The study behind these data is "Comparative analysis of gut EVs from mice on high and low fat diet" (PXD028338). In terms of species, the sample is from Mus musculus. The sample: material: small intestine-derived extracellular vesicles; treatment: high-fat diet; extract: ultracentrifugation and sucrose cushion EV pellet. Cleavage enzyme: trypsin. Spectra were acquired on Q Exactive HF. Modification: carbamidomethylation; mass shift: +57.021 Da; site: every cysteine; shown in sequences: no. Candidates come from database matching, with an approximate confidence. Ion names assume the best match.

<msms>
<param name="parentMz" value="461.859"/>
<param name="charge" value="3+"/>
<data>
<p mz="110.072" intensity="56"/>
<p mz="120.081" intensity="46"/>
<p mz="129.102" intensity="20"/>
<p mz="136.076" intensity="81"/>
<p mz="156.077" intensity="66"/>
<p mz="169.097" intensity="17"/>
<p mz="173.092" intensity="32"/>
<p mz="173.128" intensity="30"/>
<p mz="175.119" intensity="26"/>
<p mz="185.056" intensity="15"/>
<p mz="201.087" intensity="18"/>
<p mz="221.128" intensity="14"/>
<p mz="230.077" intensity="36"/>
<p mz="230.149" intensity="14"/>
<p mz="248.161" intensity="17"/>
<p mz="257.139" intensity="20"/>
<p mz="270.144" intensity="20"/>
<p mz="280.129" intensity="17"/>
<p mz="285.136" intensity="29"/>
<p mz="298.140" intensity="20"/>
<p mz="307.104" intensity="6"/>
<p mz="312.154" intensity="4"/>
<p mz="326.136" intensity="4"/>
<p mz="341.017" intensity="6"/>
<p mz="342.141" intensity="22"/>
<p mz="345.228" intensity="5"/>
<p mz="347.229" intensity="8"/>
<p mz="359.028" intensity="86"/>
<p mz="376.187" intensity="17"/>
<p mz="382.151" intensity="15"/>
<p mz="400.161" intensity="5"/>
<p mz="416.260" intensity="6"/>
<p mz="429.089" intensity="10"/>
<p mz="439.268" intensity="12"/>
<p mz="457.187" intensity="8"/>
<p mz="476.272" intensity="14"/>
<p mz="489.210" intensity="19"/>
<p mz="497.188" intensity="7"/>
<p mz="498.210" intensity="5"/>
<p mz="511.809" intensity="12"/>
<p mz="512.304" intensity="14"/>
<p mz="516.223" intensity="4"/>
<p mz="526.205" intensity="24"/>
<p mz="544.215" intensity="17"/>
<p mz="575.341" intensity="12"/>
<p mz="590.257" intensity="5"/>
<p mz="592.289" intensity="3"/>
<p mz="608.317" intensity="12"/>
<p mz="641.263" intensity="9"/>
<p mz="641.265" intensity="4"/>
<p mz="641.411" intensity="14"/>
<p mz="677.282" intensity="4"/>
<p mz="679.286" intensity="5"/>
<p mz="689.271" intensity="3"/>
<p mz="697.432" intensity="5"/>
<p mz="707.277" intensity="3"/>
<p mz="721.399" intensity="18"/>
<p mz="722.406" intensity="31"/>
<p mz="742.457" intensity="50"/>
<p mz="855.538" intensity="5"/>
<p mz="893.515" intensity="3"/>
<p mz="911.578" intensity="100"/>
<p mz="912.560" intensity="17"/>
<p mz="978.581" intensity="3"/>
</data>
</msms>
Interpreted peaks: 110.072 -> Imm-H, 120.081 -> Imm-F, 136.076 -> Imm-Y, 156.077 -> y(1), 257.139 -> a(2), 285.136 -> b(2), 342.141 -> y(3), 382.151 -> b(3)-H2O, 400.161 -> b(3), 457.187 -> b(4), 489.210 -> y(4), 516.223 -> a(5), 526.205 -> b(5)-H2O, 544.215 -> b(5), 590.257 -> y(5), 677.282 -> y(6), 679.286 -> a(6), 689.271 -> b(6)-H2O, 707.277 -> b(6)
Plausible peptides:
- HFDGSYSTFGEH, probability 0.99
Formula: C62H78N16O21 | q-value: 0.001 | Source protein: Alpha-2-macroglobulin (A2M, Q7SIH1) | Species: Bos taurus | Observed mass: 1382.555 Da | Peptide ends: one end was not made by the enzyme | Residues whose order the peaks leave open: H1-F2, G10-E11